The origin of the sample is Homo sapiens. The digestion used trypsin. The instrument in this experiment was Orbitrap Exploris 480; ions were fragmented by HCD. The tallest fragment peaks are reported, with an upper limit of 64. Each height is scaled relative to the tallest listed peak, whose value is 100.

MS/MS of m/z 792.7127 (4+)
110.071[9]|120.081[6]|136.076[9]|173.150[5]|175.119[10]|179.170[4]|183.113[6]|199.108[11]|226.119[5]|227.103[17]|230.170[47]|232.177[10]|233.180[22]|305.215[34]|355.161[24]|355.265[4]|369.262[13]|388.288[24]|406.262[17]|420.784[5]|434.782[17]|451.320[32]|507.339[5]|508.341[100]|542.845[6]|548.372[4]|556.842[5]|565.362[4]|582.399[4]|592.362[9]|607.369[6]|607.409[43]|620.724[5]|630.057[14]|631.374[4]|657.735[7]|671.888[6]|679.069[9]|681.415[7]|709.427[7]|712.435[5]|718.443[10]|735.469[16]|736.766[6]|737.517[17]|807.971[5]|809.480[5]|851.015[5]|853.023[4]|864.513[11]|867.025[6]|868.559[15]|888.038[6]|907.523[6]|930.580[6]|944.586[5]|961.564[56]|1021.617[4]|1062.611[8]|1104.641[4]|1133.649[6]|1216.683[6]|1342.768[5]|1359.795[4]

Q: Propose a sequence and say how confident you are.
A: [+304.2071]-K[+304.2071]MPFTEK[+304.2071]IM[+15.9949]ATPEQVGK[+304.2071]
Estimated probability: 99%

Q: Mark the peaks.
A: 508.341 -> y2 | 961.564 -> y6 | 607.409 -> y3 | 305.215 -> cleaved tag | 451.320 -> y1 | 355.161 -> int PEQ | 227.103 -> int PE | 434.782 -> b2^2+ | 737.517 -> b1 | 735.469 -> y4 | 868.559 -> b2 | 630.057 -> b8^3+ | 369.262 -> b1^2+ | 199.108 -> int TP | 864.513 -> y5 | 718.443 -> y4-NH3 | 592.362 -> b7^3+ | 679.069 -> b9^3+ | 1062.611 -> y7 | 1216.683 -> y9-CH4SO | 888.038 -> b7^2+ | 120.081 -> Imm-F | 907.523 -> int PFTEK[+304.2071] | 1133.649 -> y8 | 607.369 -> b5^2+ | 671.888 -> b6^2+ | 556.842 -> b4^2+ | 944.586 -> b8^2+ | 1342.768 -> b6

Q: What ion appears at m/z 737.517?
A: The signal at m/z 737.517 is annotated b1: the first residue (K), charge 1+.